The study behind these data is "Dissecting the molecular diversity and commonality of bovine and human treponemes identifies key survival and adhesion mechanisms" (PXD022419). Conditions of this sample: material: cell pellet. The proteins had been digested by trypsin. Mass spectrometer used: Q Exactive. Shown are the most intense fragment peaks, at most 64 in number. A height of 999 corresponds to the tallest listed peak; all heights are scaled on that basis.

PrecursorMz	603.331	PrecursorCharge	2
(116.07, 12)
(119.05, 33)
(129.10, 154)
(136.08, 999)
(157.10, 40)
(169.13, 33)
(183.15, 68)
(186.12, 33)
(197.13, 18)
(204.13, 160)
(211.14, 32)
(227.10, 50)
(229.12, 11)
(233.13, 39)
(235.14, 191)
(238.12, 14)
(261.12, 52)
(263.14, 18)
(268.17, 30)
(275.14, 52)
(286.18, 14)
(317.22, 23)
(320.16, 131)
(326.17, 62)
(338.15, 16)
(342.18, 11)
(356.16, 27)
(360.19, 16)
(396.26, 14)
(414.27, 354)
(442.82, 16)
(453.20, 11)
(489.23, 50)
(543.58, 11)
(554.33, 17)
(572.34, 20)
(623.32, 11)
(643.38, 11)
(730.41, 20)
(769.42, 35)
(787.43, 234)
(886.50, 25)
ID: GVYVGSAGTPIGK
Match probability: 99%
Modified residues: none
Molecular formula: C54H88N14O17
Matched intensity: 82%
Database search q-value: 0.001
Protein: Major surface protein (HMPREF9195_00983, A0AA87NTL4)
Residues: 349-361
Interpreted peaks: a2 at 129.10, imm(Y) at 136.08, b2 at 157.10, internal PI-CO at 183.15, y2-H2O at 186.12, y2 at 204.13, internal PI at 211.14, internal VY-CO at 235.14, internal VY at 263.14, internal PIG at 268.17, y3 at 317.22, b3 at 320.16, y4-H2O at 396.26, y4 at 414.27, y6-H2O at 554.33, y6 at 572.34, y7 at 643.38, y8 at 730.41, y9-H2O at 769.42, y9 at 787.43, y10 at 886.50